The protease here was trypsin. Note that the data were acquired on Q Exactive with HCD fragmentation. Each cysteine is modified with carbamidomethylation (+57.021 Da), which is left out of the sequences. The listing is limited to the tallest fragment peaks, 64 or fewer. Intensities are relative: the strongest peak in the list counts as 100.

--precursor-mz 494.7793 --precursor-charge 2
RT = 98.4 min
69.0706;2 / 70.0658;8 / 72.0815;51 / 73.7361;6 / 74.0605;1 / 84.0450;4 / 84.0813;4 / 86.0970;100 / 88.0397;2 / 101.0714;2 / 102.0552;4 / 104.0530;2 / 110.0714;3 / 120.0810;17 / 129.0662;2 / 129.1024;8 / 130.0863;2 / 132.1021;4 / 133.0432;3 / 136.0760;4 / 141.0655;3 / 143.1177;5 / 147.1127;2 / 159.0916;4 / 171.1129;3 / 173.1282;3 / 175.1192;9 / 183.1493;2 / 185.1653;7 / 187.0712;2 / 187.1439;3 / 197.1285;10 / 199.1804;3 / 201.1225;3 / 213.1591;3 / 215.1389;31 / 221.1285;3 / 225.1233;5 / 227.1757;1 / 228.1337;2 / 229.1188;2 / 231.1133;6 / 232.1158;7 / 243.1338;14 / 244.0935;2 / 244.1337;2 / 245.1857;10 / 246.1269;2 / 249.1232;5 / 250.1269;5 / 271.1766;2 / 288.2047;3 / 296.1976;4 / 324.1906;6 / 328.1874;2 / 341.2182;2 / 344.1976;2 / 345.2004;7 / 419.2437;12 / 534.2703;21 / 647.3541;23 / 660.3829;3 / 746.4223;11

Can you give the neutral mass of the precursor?
Taking the proton mass 1.00728 off the m/z and then multiplying by 2 gives 987.544 Da.

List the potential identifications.
ELVLDMIR, 99%

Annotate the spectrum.
72.08 = imm(V) | 84.05 = imm(E-H2O) | 86.10 = imm(L/I) | 88.04 = imm(D) | 102.06 = a1 | 104.05 = imm(M) | 175.12 = y1 | 185.17 = internal LV-CO | 201.12 = internal LD-CO | 213.16 = internal LV | 215.14 = a2 | 225.12 = b2-H2O | 229.12 = internal LD | 243.13 = b2 | 271.18 = y2-NH3 | 288.20 = y2 | 324.19 = b3-H2O | 328.19 = internal VLD | 419.24 = y3 | 534.27 = y4 | 647.35 = y5 | 746.42 = y6

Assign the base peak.
The annotation at m/z 86.0970 is imm(L/I), which stands for the immonium ion of leucine or isoleucine.